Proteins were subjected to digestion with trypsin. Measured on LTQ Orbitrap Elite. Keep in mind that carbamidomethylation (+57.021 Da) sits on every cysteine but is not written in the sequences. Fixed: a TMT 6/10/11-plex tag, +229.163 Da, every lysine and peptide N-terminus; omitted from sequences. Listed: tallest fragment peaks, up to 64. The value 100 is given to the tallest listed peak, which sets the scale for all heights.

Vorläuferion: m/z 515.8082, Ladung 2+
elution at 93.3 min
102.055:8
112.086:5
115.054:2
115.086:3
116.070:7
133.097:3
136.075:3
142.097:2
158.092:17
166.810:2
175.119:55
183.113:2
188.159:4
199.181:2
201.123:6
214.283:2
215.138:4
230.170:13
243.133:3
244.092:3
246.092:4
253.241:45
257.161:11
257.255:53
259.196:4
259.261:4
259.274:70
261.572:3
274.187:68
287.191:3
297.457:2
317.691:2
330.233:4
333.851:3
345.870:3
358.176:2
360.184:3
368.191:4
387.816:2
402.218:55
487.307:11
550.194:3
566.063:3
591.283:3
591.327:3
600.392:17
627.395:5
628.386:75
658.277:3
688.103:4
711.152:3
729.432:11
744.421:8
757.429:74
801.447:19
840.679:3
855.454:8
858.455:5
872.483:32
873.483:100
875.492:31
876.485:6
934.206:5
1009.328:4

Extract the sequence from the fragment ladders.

Precursor m/z 515.8082, charge 2+, neutral mass 1029.602 Da.

The y ions, taken from the C-terminus, build up from water plus a proton (19.018):
y1 175.119: +156.101 = R
y2 274.187: +99.068 = V
y(n) 744.421: +470.234 = residues not identified by this step
From the last y ion to the whole peptide (MH+): 286.19 = G with the terminal +229.16

b series, N-terminal end first, starting from the mass of a proton (1.007):
b1 287.191: +286.184 = G with the terminal +229.16
b2 402.218: +115.027 = D
b4 628.386: +226.168 = maybe L/I + L/I
b5 757.429: +129.043 = E
Subtracting water and the last b ion from MH+: 255.17 = maybe R + V; order not shown

The steps fix GD<gap 226.168>EVR, where a mass stands for residues that they leave open.

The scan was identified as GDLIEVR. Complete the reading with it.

- LI: calculated 226.168, observed 226.168
Its calculated mass is 1029.602 Da, and the precursor gives 1029.602.

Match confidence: 0.85
Explained peaks: 175.119 y1, 274.187 y2, 744.421 y6, 287.191 b1, 402.218 b2, 628.386 b4, 757.429 b5, 158.092 y1-NH3, 257.161 y2-NH3, 259.196 a1, 487.307 a3, 600.392 a4, 729.432 a5, 215.138 internal IE-CO, 243.133 internal IE, 102.055 imm(E), 112.086 imm(R-NH3), 230.170 cleaved tag